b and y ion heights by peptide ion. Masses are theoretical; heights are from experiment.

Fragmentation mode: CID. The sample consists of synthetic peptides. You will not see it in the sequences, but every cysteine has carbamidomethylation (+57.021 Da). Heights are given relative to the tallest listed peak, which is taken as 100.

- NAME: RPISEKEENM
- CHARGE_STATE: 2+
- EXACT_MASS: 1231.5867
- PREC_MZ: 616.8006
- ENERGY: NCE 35
# m/z	Height	annotation
538.7501	100	y9++
485.2536	61	b8++
542.2751	55	b9++
583.3198	50	b5
969.5000	45	b8
840.4574	40	b7
711.4148	36	b6
367.2452	34	b3
454.2773	16	b4
264.1013	16	y2
254.1611	14	b2
420.7323	13	b7++
650.2814	9	y5
866.3560	9	y7
1076.4928	8	y9
356.2110	7	b6++
522.1865	6	y4
393.1439	5	y3
979.4401	5	y8
779.3240	4	y6
490.2237	3	y8++
433.6816	2	y7++
1083.5430	1	b9
292.1635	1	b5++

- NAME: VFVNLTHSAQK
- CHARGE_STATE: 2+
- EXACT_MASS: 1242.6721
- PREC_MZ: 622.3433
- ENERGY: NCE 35
# m/z	Height	annotation
499.2749	100	y9++
898.4741	88	y8
898.4781	88	b8
671.3471	79	y6
572.8091	67	y10++
573.3395	67	b5
997.5425	55	y9
570.2994	38	y5
784.4312	33	y7
433.2405	33	y4
247.1441	30	b2
1097.5739	26	b10
449.7407	19	y8++
449.7427	19	b8++
811.4461	18	b7
346.2085	13	y3
346.2125	13	b3
969.5153	12	b9
460.2554	6	b4
674.3872	4	b6
275.1714	4	y2
485.2613	3	b9++
549.2905	2	b10++
392.7192	2	y7++
1144.6110	2	y10
336.1772	1	y6++
406.2267	1	b7++

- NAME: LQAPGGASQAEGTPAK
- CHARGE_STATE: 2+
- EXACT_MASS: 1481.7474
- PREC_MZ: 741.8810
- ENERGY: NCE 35
# m/z	Height	annotation
1170.5750	100	y13
1241.6121	32	y14
313.1870	27	b3
242.1499	16	b2
888.4421	14	y9
1168.5593	11	b13
315.2027	11	y3
473.2718	7	y5
1073.5222	6	y12
1016.5007	6	y11
1010.4902	5	b11
673.3515	5	y7
595.3198	5	b7
959.4792	4	y10
602.3144	4	y6
685.3389	3	y15++
801.4101	3	y8
881.4476	2	b10
810.4105	2	b9
1336.6492	2	b15
416.2504	2	y4
682.3519	2	b8
524.2827	2	b6
1067.5116	1	b12
467.2613	1	b5
537.2647	1	y12++
410.2398	1	b4
480.2433	1	y10++
218.1499	1	y2
1265.6121	1	b14
444.7247	1	y9++
401.2087	1	y8++
508.7540	1	y11++
1369.6707	1	y15

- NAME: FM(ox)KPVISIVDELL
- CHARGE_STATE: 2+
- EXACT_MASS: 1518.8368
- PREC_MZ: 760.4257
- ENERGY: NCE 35
# m/z	Height	annotation
694.8784	100	b12++
638.3363	95	b11++
732.4113	77	b6
1031.5958	46	b9
932.5274	42	b8
1275.6653	38	b11
573.8150	25	b10++
588.3239	25	y5
1097.6453	17	y10
619.3272	17	b5
788.4400	17	y7
1146.6228	16	b10
819.4433	15	b7
245.1860	13	y2
1225.7402	12	y11
423.2061	10	b3
295.1111	9	b2
901.5240	8	y8
701.4080	7	y6
489.2555	7	y4
516.3015	5	b9++
686.8914	3	y12++
466.7673	3	b8++
613.3737	3	y11++
1000.5925	2	y9
1388.7494	2	b12
374.2286	2	y3
410.2253	1	b7++
520.2588	1	b4
1372.7756	1	y12

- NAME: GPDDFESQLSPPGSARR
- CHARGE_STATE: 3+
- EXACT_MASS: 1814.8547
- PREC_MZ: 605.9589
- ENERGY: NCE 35
# m/z	Height	annotation
831.3975	100	y15++
642.8364	89	y12++
643.3634	89	y6
716.3706	82	y13++
578.3151	68	y11++
370.7117	55	y7++
773.8840	32	y14++
414.2278	31	y8++
470.7698	18	y9++
385.1354	15	b4
534.7991	14	y10++
532.2038	11	b5
270.1085	9	b3
322.1854	7	y6++
1076.4531	6	b10
661.2464	5	b6
546.3107	3	y5
748.2784	2	b7
989.4211	2	b9
876.3370	2	b8
489.2892	2	y4
273.6590	2	y5++
740.4162	2	y7
821.3788	1	b16++
879.9239	1	y16++
402.2572	1	y3
827.4482	1	y8
245.1482	1	y4++
175.1190	1	y1
331.2201	1	y2
940.5323	1	y9
1270.5586	1	b12

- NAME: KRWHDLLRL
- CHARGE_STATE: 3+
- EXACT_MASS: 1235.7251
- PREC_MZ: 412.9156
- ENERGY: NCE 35
# m/z	Height	annotation
401.2871	100	y3
304.6744	67	b4++
514.3712	61	y4
362.1879	53	b5++
629.3981	50	y5
554.8223	17	y8++
383.7321	12	y6++
476.7718	9	y7++
288.2030	7	y2
553.3225	5	b8++
475.2720	5	b7++
201.1472	4	y3++
608.3416	3	b4
285.2033	3	b2
132.1019	2	y1
418.7299	2	b6++
471.2827	1	b3
315.2027	1	y5++
723.3685	1	b5
257.6892	1	y4++
766.4570	1	y6
236.1450	1	b3++
952.5363	1	y7
836.4526	1	b6
143.1053	1	b2++